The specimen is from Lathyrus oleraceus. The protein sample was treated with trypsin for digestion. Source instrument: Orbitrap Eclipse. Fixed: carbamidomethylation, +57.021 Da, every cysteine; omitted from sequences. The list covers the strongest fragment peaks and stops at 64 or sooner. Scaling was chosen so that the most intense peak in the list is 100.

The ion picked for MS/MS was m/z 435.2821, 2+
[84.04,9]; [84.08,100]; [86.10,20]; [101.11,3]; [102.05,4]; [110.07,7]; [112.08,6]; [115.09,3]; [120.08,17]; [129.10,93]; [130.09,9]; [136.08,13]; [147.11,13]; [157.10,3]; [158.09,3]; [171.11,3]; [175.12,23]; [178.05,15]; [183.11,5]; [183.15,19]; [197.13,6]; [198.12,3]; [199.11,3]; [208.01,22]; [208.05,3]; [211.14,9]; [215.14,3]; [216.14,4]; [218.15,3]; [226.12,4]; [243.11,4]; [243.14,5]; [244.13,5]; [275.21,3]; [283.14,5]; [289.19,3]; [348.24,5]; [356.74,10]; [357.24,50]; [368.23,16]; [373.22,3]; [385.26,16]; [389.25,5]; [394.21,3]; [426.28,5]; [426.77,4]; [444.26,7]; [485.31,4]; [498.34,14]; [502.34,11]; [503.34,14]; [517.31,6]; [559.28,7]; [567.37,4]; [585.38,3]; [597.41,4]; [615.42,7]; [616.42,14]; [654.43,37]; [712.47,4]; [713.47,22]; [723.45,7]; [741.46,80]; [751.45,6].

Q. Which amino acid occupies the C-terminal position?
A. R (arginine).

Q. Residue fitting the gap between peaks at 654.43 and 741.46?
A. Observed difference: 87.03. Matching residue: serine (S). Residue mass: 87.03.

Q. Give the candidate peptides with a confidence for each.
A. KSGVIPLR
Confidence: confident

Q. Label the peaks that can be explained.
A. immonium K-NH3 at 84.08, y7+ at 741.46, y6+ at 654.43, y1+ at 175.12, immonium L/I at 86.10, y3+ at 385.26, y3-NH3+ at 368.23, y4+ at 498.34, y7-H2O+ at 723.45, int SGV at 244.13, p-H2O++ at 426.28, y5+ at 597.41, b5+ at 485.31, int SGV-H2O at 226.12, b2+ at 216.14, p-NH3++ at 426.77, a1+ at 101.11, b2-NH3+ at 199.11, b2-H2O+ at 198.12, y1-NH3+ at 158.09

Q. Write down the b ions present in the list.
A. b2 and b5.